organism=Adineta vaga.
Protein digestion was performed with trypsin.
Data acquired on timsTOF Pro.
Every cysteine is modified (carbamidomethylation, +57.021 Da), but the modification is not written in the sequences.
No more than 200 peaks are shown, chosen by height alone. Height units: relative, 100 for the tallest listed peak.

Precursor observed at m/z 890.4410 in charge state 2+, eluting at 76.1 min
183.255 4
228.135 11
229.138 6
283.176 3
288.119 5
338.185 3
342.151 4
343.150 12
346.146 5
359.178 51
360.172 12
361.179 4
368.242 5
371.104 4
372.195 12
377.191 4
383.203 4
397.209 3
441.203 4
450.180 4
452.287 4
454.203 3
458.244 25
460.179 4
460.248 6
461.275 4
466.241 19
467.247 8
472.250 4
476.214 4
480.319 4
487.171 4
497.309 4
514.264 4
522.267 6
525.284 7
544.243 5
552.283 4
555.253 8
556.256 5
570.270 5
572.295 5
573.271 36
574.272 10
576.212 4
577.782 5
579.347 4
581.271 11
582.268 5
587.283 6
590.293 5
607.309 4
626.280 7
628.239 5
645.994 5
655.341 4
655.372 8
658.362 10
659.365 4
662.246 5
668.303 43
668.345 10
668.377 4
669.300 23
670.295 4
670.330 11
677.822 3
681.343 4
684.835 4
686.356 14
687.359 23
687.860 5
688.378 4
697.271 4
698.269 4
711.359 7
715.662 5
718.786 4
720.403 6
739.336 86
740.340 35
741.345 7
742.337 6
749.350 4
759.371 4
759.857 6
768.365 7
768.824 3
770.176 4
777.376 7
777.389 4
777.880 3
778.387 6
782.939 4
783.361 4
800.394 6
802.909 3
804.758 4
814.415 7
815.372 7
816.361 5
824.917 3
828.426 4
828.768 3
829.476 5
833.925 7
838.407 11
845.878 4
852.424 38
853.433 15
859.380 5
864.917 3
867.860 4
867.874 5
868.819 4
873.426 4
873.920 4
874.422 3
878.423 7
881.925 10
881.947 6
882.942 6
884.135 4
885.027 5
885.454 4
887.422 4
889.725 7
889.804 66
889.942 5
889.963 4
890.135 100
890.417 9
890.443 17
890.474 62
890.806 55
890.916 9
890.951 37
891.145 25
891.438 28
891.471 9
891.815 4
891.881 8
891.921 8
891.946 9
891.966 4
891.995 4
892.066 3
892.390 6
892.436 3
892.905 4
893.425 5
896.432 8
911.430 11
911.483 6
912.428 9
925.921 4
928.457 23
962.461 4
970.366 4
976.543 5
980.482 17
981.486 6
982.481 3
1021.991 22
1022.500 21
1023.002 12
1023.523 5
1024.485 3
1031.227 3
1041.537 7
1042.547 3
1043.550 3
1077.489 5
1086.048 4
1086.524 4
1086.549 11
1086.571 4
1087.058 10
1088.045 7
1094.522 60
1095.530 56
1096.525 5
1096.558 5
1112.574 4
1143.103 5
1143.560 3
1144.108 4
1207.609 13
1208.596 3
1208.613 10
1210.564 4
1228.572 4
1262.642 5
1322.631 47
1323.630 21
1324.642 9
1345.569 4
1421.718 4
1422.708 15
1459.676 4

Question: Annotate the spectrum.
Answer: 466.241 is y3, 581.271 is y4, 668.303 is y5, 739.336 is y6, 852.424 is y7, 980.482 is y8, 1094.522 is y9, 1207.609 is y10, 1322.631 is y11, 1421.718 is y12, 711.359 is y12(2+), 228.135 is b2, 359.178 is b3, 458.244 is b4, 573.271 is b5, 686.356 is b6, 800.394 is b7, 928.457 is b8, 1041.537 is b9, 1112.574 is b10, 962.461 is y8-18, 1077.489 is y9-17, 768.365 is y13-17(2+), 342.151 is b3-17, 668.345 is b6-18, 911.430 is b8-17, 1023.523 is b9-18, 1459.676 is b13-18, 658.362 is a6, 881.925 is parent-17(2+), 890.443 is parent(2+), 346.146 is int. MVD, 467.247 is y3+i, 574.272 is b5+i, 659.365 is a6+i, 669.300 is y5+i, 740.340 is y6+i, 741.345 is y6+2i, 853.433 is y7+i, 912.428 is b8-17+i, 981.486 is y8+i, 982.481 is y8+2i, 1042.547 is b9+i, 1043.550 is b9+2i, 1095.530 is y9+i, 1096.525 is y9+2i, 1208.613 is y10+i, 1323.630 is y11+i, 1324.642 is y11+2i

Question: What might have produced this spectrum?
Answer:
#1 NLMVDINQLASDYQR - 0.99

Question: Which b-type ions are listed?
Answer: b2, b3, b4, b5, b6, b7, b8, b9 and b10.

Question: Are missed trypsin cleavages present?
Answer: No.

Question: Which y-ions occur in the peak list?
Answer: y3, y4, y5, y6, y7, y8, y9, y10, y11 and y12.